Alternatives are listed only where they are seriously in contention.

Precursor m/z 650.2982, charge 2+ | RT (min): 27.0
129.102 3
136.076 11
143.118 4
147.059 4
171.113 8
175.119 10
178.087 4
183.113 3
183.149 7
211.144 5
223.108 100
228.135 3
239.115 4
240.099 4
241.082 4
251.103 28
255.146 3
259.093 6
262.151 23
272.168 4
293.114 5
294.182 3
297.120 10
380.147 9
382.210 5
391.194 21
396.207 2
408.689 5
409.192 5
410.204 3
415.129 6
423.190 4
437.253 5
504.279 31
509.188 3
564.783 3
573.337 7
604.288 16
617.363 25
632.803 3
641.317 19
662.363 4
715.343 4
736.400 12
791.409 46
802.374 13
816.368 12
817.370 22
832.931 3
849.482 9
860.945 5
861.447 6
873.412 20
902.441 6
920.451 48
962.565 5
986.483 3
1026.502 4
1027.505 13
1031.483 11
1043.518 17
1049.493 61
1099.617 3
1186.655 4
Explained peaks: 175.119 (y1 +R), 262.151 (y2 +S), 391.194 (y3 +E), 504.279 (y4 +I), 617.363 (y5 +I), 791.409 (y6 +C(+71.04)), 396.207 (y6++), 920.451 (y7 +E), 1049.493 (y8 +E), 251.103 (b2 +SY), 380.147 (b3 +E), 509.188 (b4 +E), 902.441 (y7-H2O), 1031.483 (y8-H2O), 223.108 (a2), 241.082 (internal EE-H2O), 259.093 (internal EE), 293.114 (internal YE), 136.076 (Y immonium)
Best hit: SYEEC(+71.04)IIESR (90%)
Calculated mass: 1298.5813 Da; Explained intensity: 60%; Bonds covered: 8 of 9; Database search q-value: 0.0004; From protein: Cation-independent mannose-6-phosphate receptor (IGF2R, P11717); Protein positions: 1913-1922; Observed mass: 1298.582 Da; Residues the ladder does not order: S1-Y2

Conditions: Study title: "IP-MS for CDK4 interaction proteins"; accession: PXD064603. The sample comes from Homo sapiens. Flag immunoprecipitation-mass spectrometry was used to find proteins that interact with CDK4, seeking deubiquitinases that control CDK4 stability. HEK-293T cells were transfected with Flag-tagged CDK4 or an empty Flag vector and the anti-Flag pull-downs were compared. Conditions of this sample: strain: HEK-293T; material: cells; genotype: Flag-CDK4 overexpression; treatment: anti-Flag immunoprecipitation; time: 48 h after transfection; extract: Flag M2-agarose pull-down, SDS-PAGE. Protease: trypsin. These are HCD spectra acquired on Orbitrap Fusion Lumos.